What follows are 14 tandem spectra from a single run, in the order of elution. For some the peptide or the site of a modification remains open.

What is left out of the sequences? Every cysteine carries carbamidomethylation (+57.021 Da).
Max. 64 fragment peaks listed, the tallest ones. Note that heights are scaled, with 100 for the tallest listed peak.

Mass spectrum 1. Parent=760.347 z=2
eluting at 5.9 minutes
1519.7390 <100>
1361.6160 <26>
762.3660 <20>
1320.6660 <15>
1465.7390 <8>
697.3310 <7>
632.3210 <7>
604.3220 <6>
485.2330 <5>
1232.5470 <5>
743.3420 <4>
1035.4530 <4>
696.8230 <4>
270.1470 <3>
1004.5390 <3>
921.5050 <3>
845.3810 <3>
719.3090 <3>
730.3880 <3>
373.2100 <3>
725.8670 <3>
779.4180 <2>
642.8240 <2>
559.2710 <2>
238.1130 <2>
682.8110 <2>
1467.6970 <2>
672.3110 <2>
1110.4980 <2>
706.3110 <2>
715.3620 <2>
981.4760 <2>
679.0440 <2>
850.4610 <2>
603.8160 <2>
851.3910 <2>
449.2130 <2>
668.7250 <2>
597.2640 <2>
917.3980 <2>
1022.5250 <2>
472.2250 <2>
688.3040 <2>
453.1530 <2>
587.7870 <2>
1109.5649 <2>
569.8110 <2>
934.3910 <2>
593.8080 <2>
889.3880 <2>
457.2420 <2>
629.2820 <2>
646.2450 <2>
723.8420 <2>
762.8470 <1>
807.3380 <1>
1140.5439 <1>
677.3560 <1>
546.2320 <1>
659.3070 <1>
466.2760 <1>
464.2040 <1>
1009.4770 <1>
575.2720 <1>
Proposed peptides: {"GTPASATGASTSSHCK": "probable"}
Theoretical neutral mass: 1518.6733 Da
Protein match: Treacle protein (Tcof1, O08784)
Labelled peaks: 1361.6160 y14; 485.2330 b6; 1035.4530 y10; 719.3090 y6; 672.3110 y14-H2O(2+); 597.2640 y12(2+); 934.3910 y9; 457.2420 a6

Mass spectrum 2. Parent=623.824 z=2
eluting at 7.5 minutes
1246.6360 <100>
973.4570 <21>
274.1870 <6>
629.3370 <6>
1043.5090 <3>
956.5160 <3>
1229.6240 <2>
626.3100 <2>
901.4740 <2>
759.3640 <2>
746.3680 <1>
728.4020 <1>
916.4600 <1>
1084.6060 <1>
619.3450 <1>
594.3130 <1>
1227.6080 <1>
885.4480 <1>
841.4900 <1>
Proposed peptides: {"SVASREEVDVR": "probable"}
Theoretical neutral mass: 1245.6313 Da
Protein match: Histidine--tRNA ligase, cytoplasmic (Hars1, Q61035)
Labelled peaks: 1246.6360 precursor; 973.4570 b9; 274.1870 y2; 1043.5090 y9-NH3; 759.3640 b7; 746.3680 y6; 885.4480 y7-NH3

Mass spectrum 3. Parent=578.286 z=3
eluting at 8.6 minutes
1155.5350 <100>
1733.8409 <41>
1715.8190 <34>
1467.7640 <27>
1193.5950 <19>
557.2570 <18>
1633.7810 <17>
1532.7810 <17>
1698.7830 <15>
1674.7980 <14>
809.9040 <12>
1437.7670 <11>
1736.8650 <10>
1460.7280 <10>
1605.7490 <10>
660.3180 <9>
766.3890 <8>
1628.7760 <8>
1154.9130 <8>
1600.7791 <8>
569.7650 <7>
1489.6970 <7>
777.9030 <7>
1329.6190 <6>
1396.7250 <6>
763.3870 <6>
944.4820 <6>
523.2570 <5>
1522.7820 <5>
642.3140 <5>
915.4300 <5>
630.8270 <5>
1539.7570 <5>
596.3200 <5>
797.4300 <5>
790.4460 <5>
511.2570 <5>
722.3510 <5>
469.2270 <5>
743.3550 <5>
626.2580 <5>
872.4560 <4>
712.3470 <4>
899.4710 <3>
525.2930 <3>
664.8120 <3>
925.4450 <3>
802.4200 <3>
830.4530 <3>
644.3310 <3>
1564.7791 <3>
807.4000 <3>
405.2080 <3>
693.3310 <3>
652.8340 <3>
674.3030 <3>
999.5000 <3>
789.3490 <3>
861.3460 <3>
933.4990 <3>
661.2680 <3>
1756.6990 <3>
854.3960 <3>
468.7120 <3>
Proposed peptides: {"NSAIRPSAFEHTQM[+15.9949]K": "probable"}
Theoretical neutral mass: 1731.8363 Da
Protein match: B-cell receptor-associated protein 29 (Bcap29, Q61334)
Labelled peaks: 1467.7640 y13-CH4SO; 809.9040 y14(2+); 1460.7280 y12; 660.3180 y5; 766.3890 y13(2+); 1600.7791 y14-H2O; 777.9030 y14-CH4SO(2+); 1329.6190 y11-H2O; 1396.7250 y12-CH4SO; 944.4820 b9; 523.2570 y4; 642.3140 y5-H2O; 797.4300 b8; 722.3510 y12-NH3(2+); 789.3490 y6; 468.7120 y7(2+)

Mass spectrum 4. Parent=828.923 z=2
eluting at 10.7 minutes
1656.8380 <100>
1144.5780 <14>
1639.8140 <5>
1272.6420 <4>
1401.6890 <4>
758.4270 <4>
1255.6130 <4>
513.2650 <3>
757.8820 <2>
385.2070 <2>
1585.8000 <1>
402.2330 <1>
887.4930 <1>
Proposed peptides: {"AALEQPCEGSLTRPK": "probable"}
Theoretical neutral mass: 1655.8301 Da
Protein match: Complexin-2 (Cplx2, P84086)
Labelled peaks: 1656.8380 precursor; 1144.5780 y10; 1272.6420 y11; 1401.6890 y12; 1255.6130 y11-NH3; 513.2650 b5; 757.8820 y13(2+); 385.2070 b4; 1585.8000 y14; 887.4930 y8

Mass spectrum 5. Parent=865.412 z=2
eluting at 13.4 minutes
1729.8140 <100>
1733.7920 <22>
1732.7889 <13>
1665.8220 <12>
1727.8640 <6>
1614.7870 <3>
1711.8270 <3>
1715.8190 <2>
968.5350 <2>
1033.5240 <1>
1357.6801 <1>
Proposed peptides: {"DGAELPDPDRM[+15.9949]VVSGR": "uncertain"}
Labelled peaks: 1729.8140 precursor; 1614.7870 y15; 1357.6801 y12

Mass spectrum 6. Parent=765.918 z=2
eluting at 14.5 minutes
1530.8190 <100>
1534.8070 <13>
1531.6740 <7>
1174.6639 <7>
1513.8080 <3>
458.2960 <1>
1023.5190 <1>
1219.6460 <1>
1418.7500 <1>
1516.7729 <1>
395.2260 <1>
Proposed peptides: {"IQDPQRGEVLTFK": "probable"}
Theoretical neutral mass: 1529.8202 Da
Protein match: Bridge-like lipid transfer protein family member 3B (Bltp3b, A2RSJ4)
Labelled peaks: 1530.8190 precursor; 1174.6639 y10; 1023.5190 b9; 1219.6460 b11-H2O; 395.2260 y3

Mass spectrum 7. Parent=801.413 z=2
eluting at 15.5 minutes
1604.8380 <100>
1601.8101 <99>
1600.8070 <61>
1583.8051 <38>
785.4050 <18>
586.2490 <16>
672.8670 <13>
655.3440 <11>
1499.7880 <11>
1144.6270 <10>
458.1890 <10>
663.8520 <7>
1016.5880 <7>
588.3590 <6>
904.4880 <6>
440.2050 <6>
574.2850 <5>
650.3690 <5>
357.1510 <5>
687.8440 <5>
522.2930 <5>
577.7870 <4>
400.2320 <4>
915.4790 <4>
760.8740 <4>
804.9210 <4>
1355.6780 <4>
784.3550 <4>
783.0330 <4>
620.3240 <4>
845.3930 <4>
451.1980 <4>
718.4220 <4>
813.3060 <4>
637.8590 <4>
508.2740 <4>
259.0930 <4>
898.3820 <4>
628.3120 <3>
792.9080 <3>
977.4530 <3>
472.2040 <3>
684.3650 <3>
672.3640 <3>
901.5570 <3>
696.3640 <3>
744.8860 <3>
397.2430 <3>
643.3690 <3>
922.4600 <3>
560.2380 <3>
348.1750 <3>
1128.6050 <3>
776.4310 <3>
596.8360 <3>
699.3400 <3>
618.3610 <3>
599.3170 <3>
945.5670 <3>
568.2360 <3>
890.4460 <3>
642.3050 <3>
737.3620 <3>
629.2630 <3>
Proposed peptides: {"EEAQQLWEAEKIK": "probable"}
Theoretical neutral mass: 1600.8097 Da
Protein match: Protein-tyrosine kinase 2-beta (Ptk2b, Q9QVP9)
Labelled peaks: 1601.8101 precursor; 586.2490 b5; 1144.6270 y9; 458.1890 b4; 663.8520 y11-NH3(2+); 1016.5880 y8; 259.0930 b2; 792.9080 precursor-NH3(2+); 672.3640 y11(2+); 699.3400 b6; 568.2360 b5-H2O

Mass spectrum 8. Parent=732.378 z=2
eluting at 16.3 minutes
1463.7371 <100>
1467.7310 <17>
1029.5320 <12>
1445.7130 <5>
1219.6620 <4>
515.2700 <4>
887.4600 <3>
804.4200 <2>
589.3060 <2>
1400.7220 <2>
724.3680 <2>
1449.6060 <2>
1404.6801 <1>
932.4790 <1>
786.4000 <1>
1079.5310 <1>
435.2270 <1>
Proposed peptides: {"SSLFPQGLEDSKR": "probable"}
Theoretical neutral mass: 1462.7416 Da
Protein match: Glutamate receptor ionotropic, NMDA 2A (Grin2a, P35436)
Labelled peaks: 1029.5320 y9; 515.2700 y9(2+); 804.4200 y7; 932.4790 y8; 435.2270 b4

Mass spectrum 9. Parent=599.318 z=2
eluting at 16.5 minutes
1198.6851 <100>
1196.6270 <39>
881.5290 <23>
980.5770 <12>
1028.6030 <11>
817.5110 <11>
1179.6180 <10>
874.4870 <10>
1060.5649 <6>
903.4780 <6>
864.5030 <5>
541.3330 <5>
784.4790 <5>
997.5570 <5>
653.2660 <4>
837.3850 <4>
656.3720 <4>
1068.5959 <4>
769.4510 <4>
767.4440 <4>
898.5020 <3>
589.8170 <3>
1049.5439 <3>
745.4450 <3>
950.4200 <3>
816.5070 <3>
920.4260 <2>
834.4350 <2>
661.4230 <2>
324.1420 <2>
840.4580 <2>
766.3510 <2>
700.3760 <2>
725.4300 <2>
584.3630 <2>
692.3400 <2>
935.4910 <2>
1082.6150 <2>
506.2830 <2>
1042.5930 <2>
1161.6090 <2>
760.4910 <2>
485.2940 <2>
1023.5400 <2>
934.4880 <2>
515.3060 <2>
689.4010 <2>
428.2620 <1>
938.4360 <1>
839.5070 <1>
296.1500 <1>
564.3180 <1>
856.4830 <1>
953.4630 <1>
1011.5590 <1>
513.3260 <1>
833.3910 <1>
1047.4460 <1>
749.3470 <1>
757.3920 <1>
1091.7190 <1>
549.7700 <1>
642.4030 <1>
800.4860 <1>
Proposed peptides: {"HWEAELATLK": "probable"}
Theoretical neutral mass: 1196.6190 Da
Protein match: Homer protein homolog 1 (Homer1, Q9Z2Y3)
Labelled peaks: 874.4870 y8; 1060.5649 y9; 653.2660 b5; 837.3850 b7; 745.4450 y7; 920.4260 b8-H2O; 324.1420 b2; 766.3510 b6; 938.4360 b8; 296.1500 a2; 856.4830 y8-H2O

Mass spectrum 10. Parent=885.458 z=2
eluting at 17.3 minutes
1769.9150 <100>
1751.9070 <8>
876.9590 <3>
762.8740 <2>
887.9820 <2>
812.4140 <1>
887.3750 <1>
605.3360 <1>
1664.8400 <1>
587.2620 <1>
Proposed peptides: {"EGTALDAHKELEMVVK": "probable"}
Theoretical neutral mass: 1768.9029 Da
Protein match: Ephexin-1 (Ngef, Q8CHT1)
Labelled peaks: 1769.9150 precursor; 876.9590 precursor-NH3(2+); 762.8740 b14(2+); 812.4140 b15(2+); 605.3360 y5; 587.2620 b6

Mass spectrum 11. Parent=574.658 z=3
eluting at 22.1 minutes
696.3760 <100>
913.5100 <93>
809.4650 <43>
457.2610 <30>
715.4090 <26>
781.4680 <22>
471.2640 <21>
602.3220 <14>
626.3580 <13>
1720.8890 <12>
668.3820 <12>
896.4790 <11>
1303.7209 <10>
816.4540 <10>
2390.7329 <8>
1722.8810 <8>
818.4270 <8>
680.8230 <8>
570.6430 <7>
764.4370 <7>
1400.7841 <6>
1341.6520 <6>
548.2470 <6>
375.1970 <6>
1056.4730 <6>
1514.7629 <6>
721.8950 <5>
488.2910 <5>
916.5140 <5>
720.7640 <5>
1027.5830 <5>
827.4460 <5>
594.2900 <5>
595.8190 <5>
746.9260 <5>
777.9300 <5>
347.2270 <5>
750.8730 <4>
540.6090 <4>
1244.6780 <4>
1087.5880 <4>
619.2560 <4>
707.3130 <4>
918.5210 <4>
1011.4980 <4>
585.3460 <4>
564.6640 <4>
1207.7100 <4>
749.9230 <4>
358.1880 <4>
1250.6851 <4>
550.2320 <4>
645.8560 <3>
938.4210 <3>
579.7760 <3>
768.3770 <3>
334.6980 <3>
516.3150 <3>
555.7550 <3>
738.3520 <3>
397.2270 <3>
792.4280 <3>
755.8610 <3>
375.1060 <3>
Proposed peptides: {"RNSLPQIPTLNLEAR": "secure"}
Theoretical neutral mass: 1720.9584 Da
Protein match: Protein-tyrosine kinase 2-beta (Ptk2b, Q9QVP9)
Labelled peaks: 696.3760 b6; 913.5100 y8; 809.4650 b7; 457.2610 y8(2+); 715.4090 y6; 781.4680 a7; 471.2640 b4; 602.3220 y5; 626.3580 y11(2+); 668.3820 a6; 896.4790 y8-NH3; 816.4540 y7; 375.1970 y3; 488.2910 y4; 358.1880 b3; 792.4280 b7-NH3

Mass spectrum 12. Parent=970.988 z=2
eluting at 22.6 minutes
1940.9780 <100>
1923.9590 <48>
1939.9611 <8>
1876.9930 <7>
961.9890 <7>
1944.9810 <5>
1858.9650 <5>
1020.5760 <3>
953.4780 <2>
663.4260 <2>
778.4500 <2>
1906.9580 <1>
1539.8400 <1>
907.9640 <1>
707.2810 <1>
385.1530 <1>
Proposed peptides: {"QCIGTM[+15.9949]TIEIDFLQKK": "probable"}
Theoretical neutral mass: 1939.9747 Da
Protein match: Vesicle-fusing ATPase (Nsf, P46460)
Labelled peaks: 1940.9780 precursor; 961.9890 precursor-H2O(2+); 1020.5760 y8; 663.4260 y5; 778.4500 y6; 707.2810 b6; 385.1530 b3-NH3

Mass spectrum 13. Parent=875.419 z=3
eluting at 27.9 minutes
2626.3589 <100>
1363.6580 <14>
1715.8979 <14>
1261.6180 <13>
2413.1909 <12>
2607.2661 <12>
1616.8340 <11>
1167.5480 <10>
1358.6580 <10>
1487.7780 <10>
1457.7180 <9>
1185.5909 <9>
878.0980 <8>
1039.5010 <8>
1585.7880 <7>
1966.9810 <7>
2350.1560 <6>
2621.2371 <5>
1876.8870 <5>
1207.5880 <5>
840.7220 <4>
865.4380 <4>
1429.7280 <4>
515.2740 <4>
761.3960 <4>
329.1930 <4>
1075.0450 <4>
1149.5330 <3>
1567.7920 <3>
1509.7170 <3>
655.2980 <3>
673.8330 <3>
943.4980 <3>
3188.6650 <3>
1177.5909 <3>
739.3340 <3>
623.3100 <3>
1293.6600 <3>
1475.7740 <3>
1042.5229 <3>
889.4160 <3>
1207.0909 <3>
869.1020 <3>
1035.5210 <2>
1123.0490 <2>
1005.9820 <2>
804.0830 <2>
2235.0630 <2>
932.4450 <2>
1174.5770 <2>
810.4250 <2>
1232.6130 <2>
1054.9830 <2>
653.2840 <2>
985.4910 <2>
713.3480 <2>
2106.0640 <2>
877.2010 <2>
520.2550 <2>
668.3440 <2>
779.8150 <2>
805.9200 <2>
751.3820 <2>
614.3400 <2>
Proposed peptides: {"YLDSLRVPDSDPVQYDFVWGPR": "probable"}
Theoretical neutral mass: 2623.2707 Da
Protein match: Melanoma-associated antigen E1 (Magee1, Q6PCZ4)
Labelled peaks: 1261.6180 b11; 1167.5480 y9; 1358.6580 b12; 1457.7180 b13; 1039.5010 y8; 1585.7880 b14; 1876.8870 y16; 1429.7280 a13; 515.2740 y4; 329.1930 y3; 1149.5330 y9-H2O; 1567.7920 b14-H2O; 673.8330 y11-NH3(2+); 1042.5229 b9-NH3; 889.4160 y15(2+); 1005.9820 b17(2+); 932.4450 b16(2+); 1174.5770 y20(2+); 520.2550 y8(2+); 614.3400 y5

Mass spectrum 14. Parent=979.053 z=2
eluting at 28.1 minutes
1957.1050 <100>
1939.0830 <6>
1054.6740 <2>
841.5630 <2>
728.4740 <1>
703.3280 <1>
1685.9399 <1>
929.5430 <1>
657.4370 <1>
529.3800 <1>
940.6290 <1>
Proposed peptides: {"TGLSSEQTVNVLAQILKR": "probable"}
Theoretical neutral mass: 1956.1004 Da
Protein match: General transcription factor IIF subunit 1 (Gtf2f1, Q3THK3)
Labelled peaks: 1957.1050 precursor; 1054.6740 y9; 841.5630 y7; 728.4740 y6; 703.3280 b7; 1685.9399 y15; 657.4370 y5; 529.3800 y4; 940.6290 y8

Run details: Source organism: Mus musculus. Sample details: extract: BONCAT-labelled protein enrichment (DBCO beads). The peptides come from proteins digested with trypsin. Data were collected on timsTOF Pro.